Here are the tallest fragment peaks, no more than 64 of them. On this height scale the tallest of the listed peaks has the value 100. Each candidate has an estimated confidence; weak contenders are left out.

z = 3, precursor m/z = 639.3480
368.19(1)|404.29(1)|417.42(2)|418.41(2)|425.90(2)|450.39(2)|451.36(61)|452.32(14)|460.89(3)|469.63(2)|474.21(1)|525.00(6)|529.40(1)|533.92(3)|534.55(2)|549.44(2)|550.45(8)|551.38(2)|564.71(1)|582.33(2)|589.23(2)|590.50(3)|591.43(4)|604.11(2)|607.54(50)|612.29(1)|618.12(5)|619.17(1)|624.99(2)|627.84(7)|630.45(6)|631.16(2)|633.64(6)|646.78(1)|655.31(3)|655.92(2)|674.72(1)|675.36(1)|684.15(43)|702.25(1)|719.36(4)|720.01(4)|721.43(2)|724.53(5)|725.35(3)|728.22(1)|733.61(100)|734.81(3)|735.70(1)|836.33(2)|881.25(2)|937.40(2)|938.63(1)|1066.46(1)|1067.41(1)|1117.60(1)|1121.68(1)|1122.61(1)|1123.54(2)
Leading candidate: [TMTpro]-ITAMDTEDQGVK[TMTpro] (99%)
Elemental formula: C69[13C]14H140N16[15N]4O28S
Precursor mass error: +0.2 ppm
Intensity explained: 75%
Cleavages seen: 7 of 11
Protein: Ran-binding protein 3 (RANBP3, Q9H6Z4)
Species: Homo sapiens
Observed mass: 1915.022 Da
Fragment matches: 733.61 b11++, 451.36 y1, 607.54 y3, 684.15 b10++, 452.32 y1 iso1, 550.45 y2, 525.00 b7-H2O++, 724.53 b11-H2O++, 591.43 b8++, 533.92 b7++, 551.38 y2 iso1, 721.43 b4, 418.41 b1

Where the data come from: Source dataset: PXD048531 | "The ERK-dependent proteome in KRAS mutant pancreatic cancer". The biological source of the sample is Homo sapiens. Sample details: material: cultured cells; health: pancreatic ductal adenocarcinoma (KRAS mutant); extract: total peptides (global proteome); multiplexed conditions: SCH772984 1 uM vs vehicle (DMSO), 1 h and 24 h; fraction: 16. Digest: trypsin. Instrument: Orbitrap Fusion Lumos, CID. The fragment scans are low resolution (about ±0.5 m/z).